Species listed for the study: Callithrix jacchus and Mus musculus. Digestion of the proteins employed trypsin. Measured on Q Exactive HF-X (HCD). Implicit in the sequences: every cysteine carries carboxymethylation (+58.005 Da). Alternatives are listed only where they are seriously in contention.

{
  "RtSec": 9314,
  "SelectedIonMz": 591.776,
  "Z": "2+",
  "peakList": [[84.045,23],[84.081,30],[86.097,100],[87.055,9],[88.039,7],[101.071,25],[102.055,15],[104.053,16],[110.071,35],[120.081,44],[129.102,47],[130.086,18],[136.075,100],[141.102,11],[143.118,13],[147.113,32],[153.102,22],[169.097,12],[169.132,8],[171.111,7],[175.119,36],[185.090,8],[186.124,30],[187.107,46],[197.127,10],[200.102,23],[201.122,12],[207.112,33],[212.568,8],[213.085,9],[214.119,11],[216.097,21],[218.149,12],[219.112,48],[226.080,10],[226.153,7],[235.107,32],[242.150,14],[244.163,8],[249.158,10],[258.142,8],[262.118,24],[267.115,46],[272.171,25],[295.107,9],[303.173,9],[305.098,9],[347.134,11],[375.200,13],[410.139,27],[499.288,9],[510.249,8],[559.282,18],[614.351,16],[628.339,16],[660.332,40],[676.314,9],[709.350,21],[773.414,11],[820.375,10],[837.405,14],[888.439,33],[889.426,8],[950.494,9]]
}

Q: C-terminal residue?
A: Arginine, symbol R.

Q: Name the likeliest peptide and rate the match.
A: YMDITGTEPR
Match confidence: 0.99

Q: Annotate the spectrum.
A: imm. E-H2O (84.045) | imm. L/I (86.097) | imm. D (88.039) | imm. E (102.055) | imm. M (104.053) | imm. Y (136.075) | y1 (175.119) | a2 (267.115) | y2 (272.171) | b2 (295.107) | b3 (410.139) | y9^2+ (510.249) | y5 (559.282) | y6 (660.332) | y7 (773.414) | y8 (888.439)

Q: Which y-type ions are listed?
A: y1, y2, y5, y6, y7, y8 and y9.

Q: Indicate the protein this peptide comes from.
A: NACHT and WD repeat domain-containing protein 2 (NWD2, F7FG23, Callithrix jacchus), residues 278 to 287.

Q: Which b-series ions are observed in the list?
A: b2 and b3.

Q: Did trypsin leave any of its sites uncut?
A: No missed cleavages.